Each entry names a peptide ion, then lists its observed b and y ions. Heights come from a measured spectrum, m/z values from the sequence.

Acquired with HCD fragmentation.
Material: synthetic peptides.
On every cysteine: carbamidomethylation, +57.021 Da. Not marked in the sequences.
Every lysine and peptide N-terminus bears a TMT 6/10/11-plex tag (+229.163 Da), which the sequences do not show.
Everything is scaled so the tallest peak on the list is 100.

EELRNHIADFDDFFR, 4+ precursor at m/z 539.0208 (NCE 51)
175.12 87 y1
322.19 46 y2
359.21 38 b1
379.22 100 b4(2+)
436.25 83 b5(2+)
469.26 84 y3
488.26 74 b2
504.77 70 b6(2+)
561.32 6 b7(2+)
584.28 47 y4
596.84 5 b8(2+)
601.34 22 b3
654.35 14 b9(2+)
699.31 21 y5
757.44 5 b4
846.38 9 y6
871.48 16 b5
961.41 4 y7

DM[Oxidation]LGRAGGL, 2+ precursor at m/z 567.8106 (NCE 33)
132.10 27 y1
189.12 44 y2
246.14 20 y3
345.20 100 b1
409.72 44 b5(2+)
445.24 6 b6(2+)
473.75 7 b7(2+)
492.23 16 b2
502.26 18 b8(2+)
530.30 28 y6
605.32 18 b3
643.39 22 y7
662.34 12 b4
790.42 26 y8

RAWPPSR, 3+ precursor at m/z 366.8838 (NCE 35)
175.12 100 y1
193.64 35 b1(2+)
228.63 13 y4(2+)
229.16 17 b2(2+)
262.15 12 y2
322.20 36 b3(2+)
359.20 72 y3
370.72 26 b4(2+)
386.27 8 b1
419.25 14 b5(2+)
456.26 76 y4
462.77 11 b6(2+)
642.34 9 y5
713.37 7 y6

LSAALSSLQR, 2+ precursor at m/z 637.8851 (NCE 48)
175.12 97 y1
303.18 14 y2
343.25 43 b1
352.21 1 y6(2+)
416.26 8 y3
430.29 38 b2
501.32 58 b3
503.29 7 y4
572.36 100 b4
590.33 8 y5
685.44 30 b5
703.41 5 y6
772.48 19 b6
774.45 5 y7
845.48 5 y8
859.51 8 b7
932.52 14 y9

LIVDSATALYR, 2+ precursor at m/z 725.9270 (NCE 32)
175.12 30 y1
343.25 60 b1
456.34 40 b2
555.41 20 b3
670.43 70 b4
757.47 10 b5
781.42 100 y7
828.50 10 b6
896.45 30 y8
929.55 20 b7
995.52 60 y9
1000.59 30 b8
1108.60 80 y10
1113.67 30 b9
1276.73 20 b10